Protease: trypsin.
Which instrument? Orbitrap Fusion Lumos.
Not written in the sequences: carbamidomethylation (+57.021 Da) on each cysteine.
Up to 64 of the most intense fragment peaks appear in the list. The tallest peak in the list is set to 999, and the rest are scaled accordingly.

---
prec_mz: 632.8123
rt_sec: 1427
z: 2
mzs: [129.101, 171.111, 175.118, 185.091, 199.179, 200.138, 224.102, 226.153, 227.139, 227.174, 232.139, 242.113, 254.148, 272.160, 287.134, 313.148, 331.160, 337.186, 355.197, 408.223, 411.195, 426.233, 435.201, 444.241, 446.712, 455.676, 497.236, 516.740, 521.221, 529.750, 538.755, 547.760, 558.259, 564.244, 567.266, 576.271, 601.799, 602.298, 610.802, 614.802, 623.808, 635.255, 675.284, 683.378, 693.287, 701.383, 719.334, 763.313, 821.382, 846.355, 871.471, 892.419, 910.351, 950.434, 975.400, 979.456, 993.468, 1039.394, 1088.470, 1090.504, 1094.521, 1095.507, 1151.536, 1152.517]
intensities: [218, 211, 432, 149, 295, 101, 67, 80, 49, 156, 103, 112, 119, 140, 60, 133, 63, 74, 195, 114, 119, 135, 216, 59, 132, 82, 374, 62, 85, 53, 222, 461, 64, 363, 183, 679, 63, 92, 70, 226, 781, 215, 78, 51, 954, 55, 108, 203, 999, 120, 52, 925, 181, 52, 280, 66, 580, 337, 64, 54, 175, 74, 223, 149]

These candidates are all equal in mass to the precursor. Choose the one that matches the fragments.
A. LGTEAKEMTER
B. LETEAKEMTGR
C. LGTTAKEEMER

(C)

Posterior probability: 99%
Assignments: 171.111 b2, 175.118 y1, 200.138 int AK, 254.148 b3-H2O, 272.160 b3, 287.134 y2-NH3, 331.160 int GTTA, 355.197 b4-H2O, 411.195 y6++, 426.233 b5-H2O, 435.201 y3, 444.241 b5, 446.712 y7++, 497.236 y8++, 538.755 y9-H2O++, 547.760 y9++, 564.244 y4, 567.266 y10-H2O++, 576.271 y10++, 623.808 parent-H2O++, 683.378 b7-H2O, 693.287 y5, 701.383 b7, 821.382 y6, 892.419 y7, 993.468 y8, 1090.504 b10, 1094.521 y9, 1151.536 y10